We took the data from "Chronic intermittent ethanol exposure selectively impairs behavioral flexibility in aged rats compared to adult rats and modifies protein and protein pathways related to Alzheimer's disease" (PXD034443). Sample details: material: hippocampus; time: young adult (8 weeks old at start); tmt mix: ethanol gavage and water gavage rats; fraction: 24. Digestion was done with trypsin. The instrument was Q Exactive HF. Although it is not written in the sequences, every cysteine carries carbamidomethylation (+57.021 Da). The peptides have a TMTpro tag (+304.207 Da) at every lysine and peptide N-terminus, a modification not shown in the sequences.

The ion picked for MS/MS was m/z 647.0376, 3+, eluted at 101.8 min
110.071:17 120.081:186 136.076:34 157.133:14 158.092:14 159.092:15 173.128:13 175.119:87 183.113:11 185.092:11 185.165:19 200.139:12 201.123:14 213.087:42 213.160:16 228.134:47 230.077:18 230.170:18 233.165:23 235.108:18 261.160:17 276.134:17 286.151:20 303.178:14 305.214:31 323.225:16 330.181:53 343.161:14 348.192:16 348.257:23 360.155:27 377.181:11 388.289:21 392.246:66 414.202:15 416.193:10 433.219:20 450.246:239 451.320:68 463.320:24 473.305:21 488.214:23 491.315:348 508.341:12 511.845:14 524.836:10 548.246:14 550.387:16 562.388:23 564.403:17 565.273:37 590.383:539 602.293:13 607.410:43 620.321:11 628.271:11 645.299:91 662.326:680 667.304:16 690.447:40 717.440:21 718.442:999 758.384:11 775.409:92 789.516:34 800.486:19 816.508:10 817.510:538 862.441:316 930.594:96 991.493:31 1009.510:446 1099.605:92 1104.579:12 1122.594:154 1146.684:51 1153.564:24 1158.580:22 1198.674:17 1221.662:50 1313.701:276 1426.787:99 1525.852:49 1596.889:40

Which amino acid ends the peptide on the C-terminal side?
Arginine, R.

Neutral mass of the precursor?
In daltons, 1938.091, from (m/z − 1.00728) × 3.

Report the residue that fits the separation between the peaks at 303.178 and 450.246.
It works out to 147.068, which fits phenylalanine (F) (residue mass 147.068).

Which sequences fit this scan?
  SVVQVLFSIPDFQR: 99%

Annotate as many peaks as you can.
120.081 immonium F, 158.092 y1-NH3, 173.128 internal-SI-CO, 175.119 y1, 183.113 internal-SI-H2O, 185.092 internal-PD-CO, 185.165 internal-VL-CO, 200.139 internal-VQ-CO, 201.123 internal-SI, 213.087 internal-PD, 213.160 internal-VL, 228.134 internal-VQ, 233.165 internal-LF-CO, 235.108 internal-FS, 261.160 internal-LF, 276.134 internal-FQ, 286.151 y2-NH3, 303.178 y2, 305.214 cleaved tag, 330.181 internal-LFS-H2O, 348.192 internal-LFS, 360.155 internal-PDF, 392.246 b1, 433.219 y3-NH3, 450.246 y3, 463.320 a2, 473.305 b2-H2O, 488.214 internal-PDFQ, 491.315 b2, 548.246 y4-NH3, 562.388 a3, 565.273 y4, 590.383 b3, 645.299 y5-NH3, 662.326 y5, 690.447 a4, 718.442 b4, 758.384 y6-NH3, 775.409 y6, 789.516 a5, 800.486 b5-NH3, 817.510 b5, 862.441 y7, 930.594 b6, 991.493 y8-H2O, 1009.510 y8, 1104.579 y9-H2O, 1122.594 y9, 1146.684 b8-H2O, 1221.662 y10

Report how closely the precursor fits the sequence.
We calculate m/z 647.0373, so the error is +0.5 ppm.

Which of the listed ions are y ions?
y1, y2, y3, y4, y5, y6, y7, y8, y9 and y10.